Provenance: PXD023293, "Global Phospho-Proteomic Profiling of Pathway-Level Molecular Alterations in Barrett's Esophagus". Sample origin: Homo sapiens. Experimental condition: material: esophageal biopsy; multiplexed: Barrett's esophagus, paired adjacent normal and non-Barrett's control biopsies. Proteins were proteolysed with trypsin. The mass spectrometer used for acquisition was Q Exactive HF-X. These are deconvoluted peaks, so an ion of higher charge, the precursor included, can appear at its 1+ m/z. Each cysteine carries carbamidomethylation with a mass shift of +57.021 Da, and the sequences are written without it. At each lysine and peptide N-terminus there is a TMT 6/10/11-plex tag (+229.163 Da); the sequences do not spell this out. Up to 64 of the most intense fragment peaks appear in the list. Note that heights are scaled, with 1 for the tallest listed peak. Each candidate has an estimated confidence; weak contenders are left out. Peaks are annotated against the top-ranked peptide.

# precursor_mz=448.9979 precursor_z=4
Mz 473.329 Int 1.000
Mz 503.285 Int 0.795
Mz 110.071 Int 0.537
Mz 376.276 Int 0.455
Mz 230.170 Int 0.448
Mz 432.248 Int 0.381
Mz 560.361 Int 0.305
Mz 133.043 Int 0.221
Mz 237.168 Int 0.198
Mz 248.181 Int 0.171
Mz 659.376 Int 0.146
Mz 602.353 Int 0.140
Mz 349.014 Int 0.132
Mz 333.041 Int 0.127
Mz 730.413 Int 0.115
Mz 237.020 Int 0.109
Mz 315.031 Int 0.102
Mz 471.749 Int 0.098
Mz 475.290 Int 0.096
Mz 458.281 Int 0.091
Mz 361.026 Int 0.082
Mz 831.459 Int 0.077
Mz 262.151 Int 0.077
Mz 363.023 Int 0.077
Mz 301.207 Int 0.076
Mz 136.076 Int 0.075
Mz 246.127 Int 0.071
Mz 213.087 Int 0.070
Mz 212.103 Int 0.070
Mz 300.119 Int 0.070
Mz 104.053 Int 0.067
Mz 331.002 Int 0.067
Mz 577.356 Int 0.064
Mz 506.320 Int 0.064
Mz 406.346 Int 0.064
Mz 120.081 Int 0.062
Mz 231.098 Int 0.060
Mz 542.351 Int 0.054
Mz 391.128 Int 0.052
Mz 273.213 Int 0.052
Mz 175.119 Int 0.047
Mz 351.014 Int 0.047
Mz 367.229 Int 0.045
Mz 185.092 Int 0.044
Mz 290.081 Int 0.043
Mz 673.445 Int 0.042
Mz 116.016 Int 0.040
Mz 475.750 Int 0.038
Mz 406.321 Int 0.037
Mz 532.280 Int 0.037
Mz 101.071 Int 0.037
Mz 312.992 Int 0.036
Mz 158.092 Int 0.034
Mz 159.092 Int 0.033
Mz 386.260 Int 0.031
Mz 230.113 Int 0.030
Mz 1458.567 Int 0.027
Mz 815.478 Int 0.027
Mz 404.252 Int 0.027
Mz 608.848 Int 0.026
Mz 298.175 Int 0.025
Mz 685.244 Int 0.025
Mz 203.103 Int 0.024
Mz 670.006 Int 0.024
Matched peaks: {"376.276": "y1", "473.329": "y2", "237.168": "y2^2+", "560.361": "y3", "673.445": "y4", "301.207": "b1", "432.248": "b2", "503.285": "b3", "602.353": "b4", "659.376": "b5", "730.413": "b6", "831.459": "b7", "542.351": "y3-H2O", "273.213": "a1", "404.252": "a2", "475.290": "a3", "185.092": "SP internal", "203.103": "TE-CO internal", "212.103": "GAT-H2O internal", "213.087": "TE-H2O internal", "230.113": "GAT internal", "231.098": "TE internal", "290.081": "EC internal", "298.175": "ISP internal", "391.128": "TEC internal", "104.053": "immonium M", "133.043": "immonium C(cam)", "230.170": "cleaved tag"}
Ranked matches: {"AMAVGATECISPK": "confident, 99%"}
Modifications: only the fixed ones
Elemental formula: C71[13C]8H135N17[15N]2O23S2
Theoretical neutral mass: 1791.9629 Da
Explained intensity: 65%
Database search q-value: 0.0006
Observed mass: 1791.962 Da
Order not fixed by the main ion series: E8-C9